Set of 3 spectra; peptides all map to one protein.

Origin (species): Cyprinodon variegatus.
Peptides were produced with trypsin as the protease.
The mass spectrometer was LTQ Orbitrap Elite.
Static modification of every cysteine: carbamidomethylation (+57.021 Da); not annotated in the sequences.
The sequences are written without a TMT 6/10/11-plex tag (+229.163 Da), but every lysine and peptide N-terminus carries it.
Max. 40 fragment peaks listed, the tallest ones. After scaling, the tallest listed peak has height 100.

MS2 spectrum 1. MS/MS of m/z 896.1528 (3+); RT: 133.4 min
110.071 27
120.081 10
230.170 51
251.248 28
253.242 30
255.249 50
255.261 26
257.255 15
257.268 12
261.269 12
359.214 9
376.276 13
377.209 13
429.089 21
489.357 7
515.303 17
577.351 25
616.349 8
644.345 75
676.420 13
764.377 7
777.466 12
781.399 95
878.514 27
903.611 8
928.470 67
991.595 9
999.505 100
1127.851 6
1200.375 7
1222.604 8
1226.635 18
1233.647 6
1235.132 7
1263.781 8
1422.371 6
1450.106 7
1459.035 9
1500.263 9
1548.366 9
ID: DGLEHFAINPDTGVITTVSNK
P(correct): 99%
Identified fragments: y1 at 376.28 | y3 at 577.35 | y4 at 676.42 | y5 at 777.47 | y6 at 878.51 | y7 at 991.60 | b3 at 515.30 | b4 at 644.35 | b5 at 781.40 | b6 at 928.47 | b7 at 999.51 | b9 at 1226.64 | a4 at 616.35 | imm. H at 110.07 | imm. F at 120.08 | intact tag at 230.17

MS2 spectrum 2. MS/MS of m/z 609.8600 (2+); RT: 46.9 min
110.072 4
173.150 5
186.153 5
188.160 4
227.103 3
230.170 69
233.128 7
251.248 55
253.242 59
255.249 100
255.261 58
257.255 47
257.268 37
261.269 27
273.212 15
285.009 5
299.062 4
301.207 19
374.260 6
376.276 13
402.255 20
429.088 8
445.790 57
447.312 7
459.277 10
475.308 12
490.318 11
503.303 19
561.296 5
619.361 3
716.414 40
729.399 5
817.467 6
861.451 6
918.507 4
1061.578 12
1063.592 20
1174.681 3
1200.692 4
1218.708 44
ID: ATTPENK
P(correct): 99%
Identified fragments: y1 at 376.28 | y2 at 490.32 | y3 at 619.36 | y4 at 716.41 | y5 at 817.47 | y6 at 918.51 | b1 at 301.21 | b2 at 402.26 | b3 at 503.30 | b5 at 729.40 | a1 at 273.21 | a2 at 374.26 | a3 at 475.31 | precursor at 1218.71 | intact tag at 230.17

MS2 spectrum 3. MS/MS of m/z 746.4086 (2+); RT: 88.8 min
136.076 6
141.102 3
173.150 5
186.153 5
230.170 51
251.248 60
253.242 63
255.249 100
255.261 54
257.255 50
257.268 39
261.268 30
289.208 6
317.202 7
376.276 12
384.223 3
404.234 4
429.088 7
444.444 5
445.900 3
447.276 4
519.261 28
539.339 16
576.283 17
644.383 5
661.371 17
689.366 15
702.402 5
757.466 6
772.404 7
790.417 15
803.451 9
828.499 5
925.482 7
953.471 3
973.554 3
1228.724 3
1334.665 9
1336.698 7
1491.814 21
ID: SSDGITYYK
P(correct): 99%
Identified fragments: y1 at 376.28 | y2 at 539.34 | y3 at 702.40 | y4 at 803.45 | y6 at 973.55 | b1 at 317.20 | b2 at 404.23 | b3 at 519.26 | b4 at 576.28 | b5 at 689.37 | b6 at 790.42 | b7 at 953.47 | b6-H2O at 772.40 | a1 at 289.21 | a5 at 661.37 | a7 at 925.48 | precursor at 1491.81 | imm. Y at 136.08 | intact tag at 230.17

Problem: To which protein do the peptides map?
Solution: Desmocollin 1 (DSC1, A0A3Q2EI33).

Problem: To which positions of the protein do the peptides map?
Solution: DGLEHFAINPDTGVITTVSNK (230-250), ATTPENK (302-308), SSDGITYYK (440-448).

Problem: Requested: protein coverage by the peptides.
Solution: 37 of its 851 residues (4%).